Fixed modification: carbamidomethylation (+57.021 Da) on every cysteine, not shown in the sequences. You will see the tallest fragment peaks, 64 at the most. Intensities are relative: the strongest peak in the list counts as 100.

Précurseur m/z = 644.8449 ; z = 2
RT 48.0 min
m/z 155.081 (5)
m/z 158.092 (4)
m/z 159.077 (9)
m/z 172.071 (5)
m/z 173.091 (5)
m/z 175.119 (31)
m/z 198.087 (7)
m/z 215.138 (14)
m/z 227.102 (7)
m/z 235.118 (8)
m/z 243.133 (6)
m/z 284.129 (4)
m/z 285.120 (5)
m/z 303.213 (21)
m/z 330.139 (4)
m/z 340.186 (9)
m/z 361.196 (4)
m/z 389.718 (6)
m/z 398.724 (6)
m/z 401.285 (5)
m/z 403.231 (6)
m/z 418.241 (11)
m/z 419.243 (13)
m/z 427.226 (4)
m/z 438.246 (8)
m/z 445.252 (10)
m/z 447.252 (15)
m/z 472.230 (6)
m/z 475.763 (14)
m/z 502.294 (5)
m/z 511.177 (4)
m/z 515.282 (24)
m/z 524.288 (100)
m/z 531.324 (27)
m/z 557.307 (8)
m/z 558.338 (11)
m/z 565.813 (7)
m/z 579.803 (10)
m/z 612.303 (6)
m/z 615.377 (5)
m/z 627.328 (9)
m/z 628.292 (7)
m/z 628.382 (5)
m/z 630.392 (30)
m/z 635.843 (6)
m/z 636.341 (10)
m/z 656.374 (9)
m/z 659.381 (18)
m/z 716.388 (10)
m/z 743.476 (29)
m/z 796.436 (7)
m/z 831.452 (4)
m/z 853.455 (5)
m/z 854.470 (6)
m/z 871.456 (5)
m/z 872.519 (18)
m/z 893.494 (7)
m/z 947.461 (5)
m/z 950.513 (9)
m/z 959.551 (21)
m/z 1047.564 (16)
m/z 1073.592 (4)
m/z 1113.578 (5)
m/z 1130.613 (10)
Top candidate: GTGNSELVLDRK
Reliability: 50%
Could also be: GTGNSEIVLDRK, probability 50%
Precursor neutral mass: 1287.675 Da
Ions assigned under the best match: 159.077 is b2, 198.087 is b3-H2O, 303.213 is y2, 330.139 is b4, 418.241 is y3, 531.324 is y4, 565.813 is y10++, 630.392 is y5, 635.843 is parent-H2O++, 743.476 is y6, 871.456 is b9, 872.519 is y7, 959.551 is y8, 1073.592 is y9, 1113.578 is y10-NH3, 1130.613 is y10
Likely also present: LEPGPHTIAAAGR (2+, m/z 645.35): 175.119 is y1, 243.133 is b2, 340.186 is b3, 445.252 is y5, 558.338 is y6, 659.381 is y7, 796.436 is y8, 893.494 is y9, 950.513 is y10, 1047.564 is y11

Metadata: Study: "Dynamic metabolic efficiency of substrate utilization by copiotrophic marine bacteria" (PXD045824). Species in the dataset: Alteromonas macleodii and Ruegeria pomeroyi DSS-3. Experimental condition: strain: DSS-3; material: cells; medium: acetate. Digest: trypsin. MS instrument: Orbitrap Fusion.